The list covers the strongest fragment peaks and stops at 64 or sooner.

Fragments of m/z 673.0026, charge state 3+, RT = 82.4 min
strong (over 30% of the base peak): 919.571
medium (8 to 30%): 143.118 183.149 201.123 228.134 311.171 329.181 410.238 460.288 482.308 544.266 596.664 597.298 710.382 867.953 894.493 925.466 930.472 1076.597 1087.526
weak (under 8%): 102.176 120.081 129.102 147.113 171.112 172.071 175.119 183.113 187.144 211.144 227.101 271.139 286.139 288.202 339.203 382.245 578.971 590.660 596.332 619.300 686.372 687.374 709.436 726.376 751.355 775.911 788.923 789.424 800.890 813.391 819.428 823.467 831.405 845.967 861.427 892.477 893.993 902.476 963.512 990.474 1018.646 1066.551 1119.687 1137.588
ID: LRMEVDSVPEELDEISR 90%
Modified residues: none
Chemical formula: C84H141N23O32S
Calculated mass: 2015.9834 Da
Error: +1.3 ppm
Cleavages seen: 7 of 16
Observed mass: 2015.986 Da
Identified fragments: 544.266 is y9^2, 201.123 is b3^2, 1087.526 is y9, 930.472 is b8, 831.405 is b7, 902.476 is a8, 861.427 is y7, 813.391 is b7-18, 175.119 is y1, 990.474 is y8, 619.300 is y5
Likely also present: LNTVPIQVPPLR/2 at m/z 673.91, with 228.134 is b2, 288.202 is y2, 329.181 is b3, 482.308 is y4, 709.436 is y6, 919.571 is y8, 1018.646 is y9, 1119.687 is y10

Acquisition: The study asks how gut Bacteroides and Parabacteroides hosts adapt to persistent phage infection (crAss-like and other phages), allowing phage and host to coexist. Four phage-host pairs were serially co-cultured with phage, or without phage as controls, for 5 days in FAB medium, with 4 biological replicates each. Cell pellets and culture supernatants were collected at mid-log phase on day 5 for proteomics. Proteins were subjected to digestion with trypsin. Run on Orbitrap Exploris 480, fragmented with HCD.